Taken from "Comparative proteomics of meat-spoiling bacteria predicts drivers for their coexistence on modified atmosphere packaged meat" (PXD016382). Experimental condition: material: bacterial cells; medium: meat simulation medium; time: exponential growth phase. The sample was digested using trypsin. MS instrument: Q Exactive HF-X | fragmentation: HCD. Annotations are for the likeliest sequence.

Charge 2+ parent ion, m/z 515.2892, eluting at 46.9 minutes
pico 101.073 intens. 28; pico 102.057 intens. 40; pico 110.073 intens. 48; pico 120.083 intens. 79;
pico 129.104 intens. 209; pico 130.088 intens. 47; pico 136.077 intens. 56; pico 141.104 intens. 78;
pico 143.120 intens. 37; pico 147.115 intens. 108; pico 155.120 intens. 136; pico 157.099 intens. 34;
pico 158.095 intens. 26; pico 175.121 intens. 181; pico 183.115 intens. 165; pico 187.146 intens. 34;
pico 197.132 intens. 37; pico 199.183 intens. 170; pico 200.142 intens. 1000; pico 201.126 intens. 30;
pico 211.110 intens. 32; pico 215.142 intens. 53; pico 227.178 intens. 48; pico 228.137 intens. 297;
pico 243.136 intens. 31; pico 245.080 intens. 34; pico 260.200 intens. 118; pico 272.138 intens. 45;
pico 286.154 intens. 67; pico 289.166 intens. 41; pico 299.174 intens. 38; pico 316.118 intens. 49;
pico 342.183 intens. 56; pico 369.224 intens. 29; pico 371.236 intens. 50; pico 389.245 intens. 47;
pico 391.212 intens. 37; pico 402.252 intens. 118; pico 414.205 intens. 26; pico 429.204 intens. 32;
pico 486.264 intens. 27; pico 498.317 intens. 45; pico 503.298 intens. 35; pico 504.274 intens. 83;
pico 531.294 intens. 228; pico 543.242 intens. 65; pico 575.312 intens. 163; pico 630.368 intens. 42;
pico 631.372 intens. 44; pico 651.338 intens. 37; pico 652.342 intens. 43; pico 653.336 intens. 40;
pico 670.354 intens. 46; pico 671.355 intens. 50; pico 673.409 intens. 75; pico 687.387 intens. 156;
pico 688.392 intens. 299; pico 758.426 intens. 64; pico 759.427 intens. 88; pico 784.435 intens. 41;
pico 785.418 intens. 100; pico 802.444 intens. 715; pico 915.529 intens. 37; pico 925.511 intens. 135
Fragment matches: {"y1": 147.115, "y2": 260.200, "y3": 389.245, "y4": 504.274, "y5": 575.312, "y6": 688.392, "y7": 802.444, "y8": 915.529, "b2": 228.137, "b3": 342.183, "y1-H2O": 129.104, "y1-NH3": 130.088, "y3-H2O": 371.236, "y4-H2O": 486.264, "y7-H2O": 784.435, "y7-NH3": 785.418, "b2-NH3": 211.110, "a2": 200.142, "internal EL-CO": 215.142, "internal EL": 243.136, "internal DE": 245.080, "internal NLA": 299.174, "internal ADE": 316.118, "internal NLAD": 414.205, "internal LADE": 429.204, "imm E": 102.057}
Sequences that fit:
1. NINLADELK - confident
Molecular formula: C44H76N12O16 | Calculated mass: 1028.5502 Da | Precursor error: +13.2 ppm | Share of listed intensity explained: 58% | Bonds covered: 8 of 8 | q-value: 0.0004 | Taxon: Leuconostoc gelidum | Observed mass: 1028.564 Da | Order not shown by the fragments: none
Probable co-eluting peptide: LM(+15.99)HGLTLAGVELNR (3+), giving y1 175.121, y2 289.166, y3 402.252, y4 531.294, y5 630.368, y6 687.387, y7 758.426